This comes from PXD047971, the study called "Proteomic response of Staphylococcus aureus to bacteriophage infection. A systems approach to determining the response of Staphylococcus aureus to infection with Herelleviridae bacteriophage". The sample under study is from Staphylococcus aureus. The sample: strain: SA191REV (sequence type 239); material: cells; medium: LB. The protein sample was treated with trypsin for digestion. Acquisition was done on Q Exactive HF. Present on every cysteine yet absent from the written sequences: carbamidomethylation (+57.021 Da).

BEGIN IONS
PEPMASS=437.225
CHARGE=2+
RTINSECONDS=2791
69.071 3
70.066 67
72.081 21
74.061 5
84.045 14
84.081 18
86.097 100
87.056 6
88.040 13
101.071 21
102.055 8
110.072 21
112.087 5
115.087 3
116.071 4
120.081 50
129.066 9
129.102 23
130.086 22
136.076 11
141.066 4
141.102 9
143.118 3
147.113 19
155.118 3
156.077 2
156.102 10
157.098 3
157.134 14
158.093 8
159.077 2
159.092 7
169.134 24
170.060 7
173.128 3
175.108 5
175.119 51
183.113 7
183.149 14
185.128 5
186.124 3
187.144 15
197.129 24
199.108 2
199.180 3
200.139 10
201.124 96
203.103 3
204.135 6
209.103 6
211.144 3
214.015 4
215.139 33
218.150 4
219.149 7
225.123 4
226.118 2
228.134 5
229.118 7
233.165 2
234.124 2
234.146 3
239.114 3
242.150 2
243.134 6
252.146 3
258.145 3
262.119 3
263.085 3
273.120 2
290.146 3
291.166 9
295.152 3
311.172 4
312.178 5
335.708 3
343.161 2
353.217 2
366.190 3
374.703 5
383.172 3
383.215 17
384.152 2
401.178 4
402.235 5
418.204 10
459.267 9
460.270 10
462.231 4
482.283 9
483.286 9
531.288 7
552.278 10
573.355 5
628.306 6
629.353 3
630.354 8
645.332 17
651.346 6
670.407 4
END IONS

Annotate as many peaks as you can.
  84.05 Q-NH3 immonium
  86.10 L/I immonium
  87.06 N immonium
  88.04 a1
  101.07 Q immonium
  112.09 R-NH3 immonium
  158.09 y1-NH3
  175.12 y1
  201.12 a2
  229.12 b2
  273.12 y2-NH3
  290.15 y2
  343.16 b3
  401.18 y3-NH3
  418.20 y3
  531.29 y4
  628.31 y5-NH3
  645.33 y5

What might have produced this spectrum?
DINIQDR - very high

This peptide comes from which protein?
Beta-lactam-inducible penicillin-binding protein (pbp, P07944), residues 77 to 83 (other genes whose proteins hold it: 9).

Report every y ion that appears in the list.
y1, y2, y3, y4 and y5.